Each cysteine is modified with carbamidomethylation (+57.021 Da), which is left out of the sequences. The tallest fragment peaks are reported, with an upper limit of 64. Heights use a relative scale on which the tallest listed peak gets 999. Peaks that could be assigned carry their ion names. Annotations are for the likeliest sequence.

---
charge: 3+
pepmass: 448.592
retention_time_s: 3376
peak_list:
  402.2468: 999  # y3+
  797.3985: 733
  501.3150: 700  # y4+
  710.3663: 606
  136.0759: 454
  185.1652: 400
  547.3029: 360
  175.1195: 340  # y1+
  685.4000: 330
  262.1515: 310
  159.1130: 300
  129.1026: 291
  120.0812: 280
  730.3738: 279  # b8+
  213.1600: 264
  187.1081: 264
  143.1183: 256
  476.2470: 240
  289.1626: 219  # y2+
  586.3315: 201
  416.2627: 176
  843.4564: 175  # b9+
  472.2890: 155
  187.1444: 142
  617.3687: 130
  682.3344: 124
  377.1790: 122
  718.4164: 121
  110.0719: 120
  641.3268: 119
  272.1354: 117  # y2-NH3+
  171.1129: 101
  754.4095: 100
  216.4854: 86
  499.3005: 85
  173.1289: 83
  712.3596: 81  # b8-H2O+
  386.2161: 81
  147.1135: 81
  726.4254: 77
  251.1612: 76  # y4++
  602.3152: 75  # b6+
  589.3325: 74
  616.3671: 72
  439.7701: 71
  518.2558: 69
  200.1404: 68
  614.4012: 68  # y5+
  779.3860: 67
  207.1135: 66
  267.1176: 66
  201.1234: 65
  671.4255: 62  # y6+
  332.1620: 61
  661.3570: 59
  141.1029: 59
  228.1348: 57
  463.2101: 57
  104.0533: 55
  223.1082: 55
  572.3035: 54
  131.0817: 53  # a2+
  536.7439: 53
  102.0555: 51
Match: GTTKVDAGLVLNR [secure]
Modified residues: none | Backbone bonds with an ion: 7 of 12 | From protein: Serine hydrolase-like protein (Serhl, Q9EPB5) | Position in protein: 193-205 | Residues whose order the peaks leave open: G1-D6
Probable second peptide in the scan: VSYMQLR, 2+, precursor 448.74. Ions: 187.1081 b2+; 416.2627 y3+; 547.3029 y4+; 710.3663 y5+; 797.3985 y6+

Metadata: Sample organism: Mus musculus. Sample conditions: genotype: wild type; health: healthy. Proteins were digested with trypsin. Peptides were fragmented with HCD and the spectra were recorded on Q Exactive HF-X.